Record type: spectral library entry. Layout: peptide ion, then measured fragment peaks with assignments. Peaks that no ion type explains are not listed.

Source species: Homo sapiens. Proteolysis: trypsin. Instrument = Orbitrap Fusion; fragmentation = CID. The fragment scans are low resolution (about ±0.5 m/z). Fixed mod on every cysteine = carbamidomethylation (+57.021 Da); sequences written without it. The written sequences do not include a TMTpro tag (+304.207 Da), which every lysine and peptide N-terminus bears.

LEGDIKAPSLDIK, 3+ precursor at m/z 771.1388
418.4 7 b(1)
451.3 22 y(1)
547.4 12 b(2)
564.5 46 y(2)
565.5 9 y(2) M+1
633.1 48 b(6)++
668.5 83 b(7)++
679.4 14 y(3)
719.5 35 b(4)
720.4 12 b(4) M+1
740.6 16 y(8)++
760.8 12 b(9)++
797.3 70 y(9)++
874.8 100 b(11)++
883.2 21 y(11)++
931.2 29 b(12)++
947.8 19 y(12)++
976.7 60 y(6)
977.6 22 y(6) M+1
1047.7 12 y(7)
1048.7 6 y(7) M+1
1335.8 6 b(7)
Certainty: firm

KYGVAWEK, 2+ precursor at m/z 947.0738
451.3 55 y(1)
452.3 10 y(1) M+1
564.3 10 b(5)++
580.4 41 y(2)
737.6 100 b(1)
738.5 17 b(1) M+1
766.5 61 y(3)
767.5 15 y(3) M+1
837.5 73 y(4)
838.5 24 y(4) M+1
883.7 17 b(2)-NH3
900.6 46 b(2)
936.6 13 y(5)
938.2 53 parent-H2O++
957.6 15 b(3)
993.6 50 y(6)
994.6 16 y(6) M+1
1028.7 18 a(4)
1056.7 70 b(4)
1057.7 18 b(4) M+1
1127.7 72 b(5)
1128.8 23 b(5) M+1
1156.7 90 y(7)
1157.6 35 y(7) M+1
1285.8 12 a(6)
1313.8 44 b(6)
1314.8 17 b(6) M+1
1442.8 83 b(7)
1443.8 33 b(7) M+1
Certainty: firm